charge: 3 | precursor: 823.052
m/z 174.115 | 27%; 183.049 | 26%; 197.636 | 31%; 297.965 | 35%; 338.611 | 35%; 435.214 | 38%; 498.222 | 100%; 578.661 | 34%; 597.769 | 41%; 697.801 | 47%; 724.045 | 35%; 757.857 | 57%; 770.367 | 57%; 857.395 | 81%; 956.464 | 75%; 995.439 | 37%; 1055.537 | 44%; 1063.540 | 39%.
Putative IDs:
1) IGHETEAEQMAGASVVSTAYGSSGK (prob. 0.90)
Modifications: none
Molecular formula: C102H163N29O40S
Calculated mass: 2466.1333 Da
Source protein: Heat-inducible transcription repressor HrcA (hrcA, A0R0T9)
Protein positions: 283-307
Order not shown by the fragments: I1-Q9, M10-S14, T18-Y20, G21-K25
Explained peaks: y5 at 435.214, b9++ at 498.222, b14-H2O++ at 697.801, y8 at 770.367, y9 at 857.395, y10 at 956.464, b9 at 995.439, y11 at 1055.537

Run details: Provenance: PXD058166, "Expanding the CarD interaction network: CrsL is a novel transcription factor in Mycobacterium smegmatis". Derived from Mycolicibacterium smegmatis. Sample details: material: cells; genotype: ApeB-FLAG; treatment: anhydrotetracycline induction; dose: 10 ng/mL anhydrotetracycline; time: stationary phase (24 h); medium: Middlebrook 7H9 with 0.2% glycerol and 0.05% Tween 80; extract: anti-FLAG immunoprecipitation eluate. Digestion was done with trypsin. Instrument used: Orbitrap Fusion Lumos. Fragmentation used: HCD.